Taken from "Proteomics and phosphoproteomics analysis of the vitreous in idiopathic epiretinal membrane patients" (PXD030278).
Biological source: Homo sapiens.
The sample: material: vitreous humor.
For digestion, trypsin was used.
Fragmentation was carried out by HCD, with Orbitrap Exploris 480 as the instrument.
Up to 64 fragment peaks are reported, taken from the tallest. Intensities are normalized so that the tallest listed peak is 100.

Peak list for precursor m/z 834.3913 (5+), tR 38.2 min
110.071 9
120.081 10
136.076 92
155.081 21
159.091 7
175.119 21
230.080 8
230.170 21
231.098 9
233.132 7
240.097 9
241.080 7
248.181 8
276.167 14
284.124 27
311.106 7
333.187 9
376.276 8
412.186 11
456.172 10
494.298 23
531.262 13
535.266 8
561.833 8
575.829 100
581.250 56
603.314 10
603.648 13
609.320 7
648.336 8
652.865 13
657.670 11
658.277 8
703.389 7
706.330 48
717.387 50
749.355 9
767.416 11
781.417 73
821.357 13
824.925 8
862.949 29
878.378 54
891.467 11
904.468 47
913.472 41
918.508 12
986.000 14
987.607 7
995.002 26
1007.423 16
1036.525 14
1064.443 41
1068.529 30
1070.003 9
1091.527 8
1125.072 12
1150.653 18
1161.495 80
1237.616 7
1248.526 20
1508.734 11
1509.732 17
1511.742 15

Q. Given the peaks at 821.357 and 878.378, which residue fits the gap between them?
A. The separation is 57.021, consistent with glycine (G) at residue mass 57.021.

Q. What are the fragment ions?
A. 175.119 y1 | 276.167 y2 | 535.266 y4 | 706.330 y6 | 821.357 y7 | 878.378 y8 | 1007.423 y9 | 1064.443 y10 | 1161.495 y11 | 581.250 y11²⁺ | 1248.526 y12 | 531.262 b3 | 494.298 b5²⁺ | 1150.653 b6 | 575.829 b6²⁺ | 652.865 b8²⁺ | 717.387 b9²⁺ | 781.417 b10²⁺ | 862.949 b11²⁺ | 913.472 b12²⁺ | 995.002 b13²⁺ | 1068.529 b14²⁺ | 1125.072 b15²⁺ | 904.468 b12-H2O²⁺ | 986.000 b13-H2O²⁺ | 155.081 internal-PG | 231.098 internal-TE | 284.124 internal-PGE | 311.106 internal-YM(ox) | 412.186 internal-PGEQ | 456.172 internal-PGEGD | 136.076 immonium Y | 230.170 tag ion

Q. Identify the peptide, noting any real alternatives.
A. (tmt)-ADDK(tmt)VYPGEQYTYM(ox)LLATEEQSPGEGDGNC(cam)VTR (confidence 90%)